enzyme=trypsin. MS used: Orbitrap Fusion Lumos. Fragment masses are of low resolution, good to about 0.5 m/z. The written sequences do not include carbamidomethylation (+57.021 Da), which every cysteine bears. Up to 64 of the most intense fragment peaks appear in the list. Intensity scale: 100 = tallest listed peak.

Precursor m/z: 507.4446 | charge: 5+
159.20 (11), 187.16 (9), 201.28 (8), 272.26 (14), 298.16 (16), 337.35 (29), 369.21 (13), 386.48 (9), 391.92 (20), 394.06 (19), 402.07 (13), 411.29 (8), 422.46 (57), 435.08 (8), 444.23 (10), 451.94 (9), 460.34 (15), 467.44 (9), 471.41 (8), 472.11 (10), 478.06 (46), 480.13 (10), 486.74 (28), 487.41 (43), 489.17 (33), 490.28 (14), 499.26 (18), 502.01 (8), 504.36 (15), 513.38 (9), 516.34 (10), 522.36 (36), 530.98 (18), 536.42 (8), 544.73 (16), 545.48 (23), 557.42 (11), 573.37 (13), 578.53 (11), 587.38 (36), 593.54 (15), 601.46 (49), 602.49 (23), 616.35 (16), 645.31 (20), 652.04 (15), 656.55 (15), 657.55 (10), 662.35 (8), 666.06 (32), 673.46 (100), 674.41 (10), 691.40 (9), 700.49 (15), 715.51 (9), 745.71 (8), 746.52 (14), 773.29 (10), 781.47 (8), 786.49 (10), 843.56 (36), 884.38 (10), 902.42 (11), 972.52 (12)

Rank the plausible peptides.
CHAFEKEWLECAEGIGELRAK (0.99)

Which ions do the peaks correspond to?
159.20 = imm. W | 201.28 = y2-NH3 | 298.16 = b2 | 337.35 = y6 2+ | 369.21 = b3 | 422.46 = y8 2+ | 451.94 = b7 2+ | 487.41 = y4 | 516.34 = b4 | 522.36 = y10 2+ | 544.73 = b8 2+ or y14 3+ | 601.46 = b9 2+ | 616.35 = y5 | 645.31 = b5 | 666.06 = b10 2+ | 673.46 = y6 | 674.41 = y6 iso1 | 781.47 = b12 2+ | 786.49 = y7 | 843.56 = y8 | 884.38 = b7-H2O | 902.42 = b7 | 972.52 = y9